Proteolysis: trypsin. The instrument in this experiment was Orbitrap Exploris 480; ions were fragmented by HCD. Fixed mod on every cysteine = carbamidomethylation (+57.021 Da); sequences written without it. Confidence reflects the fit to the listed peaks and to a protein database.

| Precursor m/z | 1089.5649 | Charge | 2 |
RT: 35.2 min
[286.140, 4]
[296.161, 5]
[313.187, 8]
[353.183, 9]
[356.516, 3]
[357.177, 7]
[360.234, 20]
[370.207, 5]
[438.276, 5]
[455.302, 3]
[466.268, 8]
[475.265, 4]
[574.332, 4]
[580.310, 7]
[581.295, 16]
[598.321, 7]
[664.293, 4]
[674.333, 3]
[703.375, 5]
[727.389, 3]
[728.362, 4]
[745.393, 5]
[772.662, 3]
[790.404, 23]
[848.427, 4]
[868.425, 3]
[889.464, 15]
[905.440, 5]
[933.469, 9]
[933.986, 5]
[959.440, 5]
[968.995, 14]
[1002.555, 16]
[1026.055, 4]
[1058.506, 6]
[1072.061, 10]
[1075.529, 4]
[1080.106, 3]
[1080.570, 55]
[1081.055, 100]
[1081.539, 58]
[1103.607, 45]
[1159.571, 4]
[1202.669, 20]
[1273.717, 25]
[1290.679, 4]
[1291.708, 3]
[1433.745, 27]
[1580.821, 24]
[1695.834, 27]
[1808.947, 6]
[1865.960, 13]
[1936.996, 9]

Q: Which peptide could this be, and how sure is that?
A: QLAGLDFCAVTLVSEVDGKR
Probability correct: 99%

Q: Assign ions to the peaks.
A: 360.234 y3; 475.265 y4; 574.332 y5; 703.375 y6; 790.404 y7; 889.464 y8; 1002.555 y9; 1103.607 y10; 1202.669 y11; 1273.717 y12; 1433.745 y13; 1580.821 y14; 1695.834 y15; 848.427 y15²⁺; 1808.947 y16; 1865.960 y17; 933.469 y17²⁺; 1936.996 y18; 968.995 y18²⁺; 313.187 b3; 370.207 b4; 598.321 b6; 745.393 b7; 1075.529 b10; 296.161 b3-NH3; 353.183 b4-NH3; 466.268 b5-NH3; 580.310 b6-H2O; 581.295 b6-NH3; 727.389 b7-H2O; 728.362 b7-NH3; 959.440 b9-NH3; 1058.506 b10-NH3; 1080.570 precursor-H2O²⁺; 1081.055 precursor-NH3²⁺; 286.140 int GLD; 357.177 int AGLD

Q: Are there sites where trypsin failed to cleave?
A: 1, on the C-terminal side of K19.

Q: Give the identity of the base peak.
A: Identity of m/z 1081.055: precursor-NH3²⁺ - the whole peptide after loss of ammonia.

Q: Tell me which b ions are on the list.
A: b3, b4, b6, b7 and b10.

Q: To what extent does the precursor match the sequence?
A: Since the calculated m/z is 1089.5648, the error works out to +0.1 ppm.